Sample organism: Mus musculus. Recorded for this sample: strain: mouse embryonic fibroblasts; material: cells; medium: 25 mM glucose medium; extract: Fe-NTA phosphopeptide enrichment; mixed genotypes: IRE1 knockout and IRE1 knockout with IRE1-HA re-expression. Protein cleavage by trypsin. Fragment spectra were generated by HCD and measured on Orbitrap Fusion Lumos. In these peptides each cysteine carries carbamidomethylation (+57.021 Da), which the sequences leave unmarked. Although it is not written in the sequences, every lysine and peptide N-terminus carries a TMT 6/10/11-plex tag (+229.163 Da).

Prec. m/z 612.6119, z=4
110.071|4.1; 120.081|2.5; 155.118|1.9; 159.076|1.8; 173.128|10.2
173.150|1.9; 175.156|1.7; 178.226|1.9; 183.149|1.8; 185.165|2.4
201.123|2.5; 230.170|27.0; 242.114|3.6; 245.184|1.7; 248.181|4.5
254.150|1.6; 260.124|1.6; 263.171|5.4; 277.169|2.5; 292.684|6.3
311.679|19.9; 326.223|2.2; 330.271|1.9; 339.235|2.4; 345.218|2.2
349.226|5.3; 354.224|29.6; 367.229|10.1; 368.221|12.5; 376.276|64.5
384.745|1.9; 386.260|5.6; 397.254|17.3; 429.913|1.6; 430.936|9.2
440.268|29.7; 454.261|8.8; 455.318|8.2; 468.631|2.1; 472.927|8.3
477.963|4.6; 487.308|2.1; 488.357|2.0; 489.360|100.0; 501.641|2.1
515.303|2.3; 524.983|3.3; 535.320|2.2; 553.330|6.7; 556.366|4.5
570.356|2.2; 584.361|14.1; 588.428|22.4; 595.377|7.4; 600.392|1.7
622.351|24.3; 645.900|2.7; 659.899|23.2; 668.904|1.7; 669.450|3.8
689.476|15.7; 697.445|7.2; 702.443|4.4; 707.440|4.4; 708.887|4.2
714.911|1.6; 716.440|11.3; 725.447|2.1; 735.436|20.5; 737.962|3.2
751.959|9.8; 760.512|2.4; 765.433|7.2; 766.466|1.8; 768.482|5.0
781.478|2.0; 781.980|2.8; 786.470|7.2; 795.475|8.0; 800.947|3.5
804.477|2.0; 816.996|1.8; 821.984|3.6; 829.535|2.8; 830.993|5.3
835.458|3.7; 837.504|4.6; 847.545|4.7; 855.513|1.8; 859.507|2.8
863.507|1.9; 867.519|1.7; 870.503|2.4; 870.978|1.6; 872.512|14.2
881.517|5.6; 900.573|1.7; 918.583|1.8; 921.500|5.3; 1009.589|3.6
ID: HSVS[Phospho]LPKELASATVIK, probability 0.99
Modified residues: phosphorylation on S4 | Calculated mass: 2446.4169 Da | Cleavages seen: 12 of 15 | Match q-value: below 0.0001 | From protein: MICOS complex subunit Mic27 (Apool, Q78IK4) | Location: 216-231 | Precursor neutral mass: 2446.418 Da | Stretches of unproven order: S4-K7
Assigned peaks: 489.36 [y2]; 376.28 [y1]; 230.17 [tag ion]; 622.35 [b4-H3PO4]; 659.90 [b8-H3PO4²⁺]; 588.43 [y3]; 735.44 [b5-H3PO4]; 311.68 [b4-H3PO4²⁺]; 689.48 [y4]; 584.36 [internal-PKE]; 368.22 [b5-H3PO4²⁺]; 716.44 [b9-H3PO4²⁺]; 173.13 [internal-TV-CO]; 367.23 [b1]; 751.96 [b10-H3PO4²⁺]; 454.26 [b2]; 472.93 [b8³⁺]; 455.32 [internal-PK]; 795.48 [b11-H3PO4²⁺]; 595.38 [b7-H3PO4²⁺]; 697.45 [internal-LPKE]; 765.43 [b9²⁺]; 553.33 [b3]; 881.52 [b13-H3PO4²⁺]; 921.50 [b13-H2O²⁺]; 830.99 [b12-H3PO4²⁺]; 768.48 [internal-PKELA]; 847.55 [y6]; 708.89 [b8²⁺]; 110.07 [imm H]; 835.46 [b11-H2O²⁺]; 242.11 [internal-SAT-H2O]; 800.95 [b10²⁺]; 829.54 [y6-H2O]; 201.12 [internal-TV]; 277.17 [b3²⁺]; 760.51 [y5]; 339.24 [a1]; 535.32 [b3-H2O]; 487.31 [internal-KE]; 159.08 [internal-AS]; 918.58 [y7]; 855.51 [internal-PKELAS]; 900.57 [y7-H2O]; 245.18 [y2²⁺]; 600.39 [internal-KEL]; 260.12 [internal-SAT]; 870.98 [b12-H2O²⁺]; 429.91 [b7³⁺]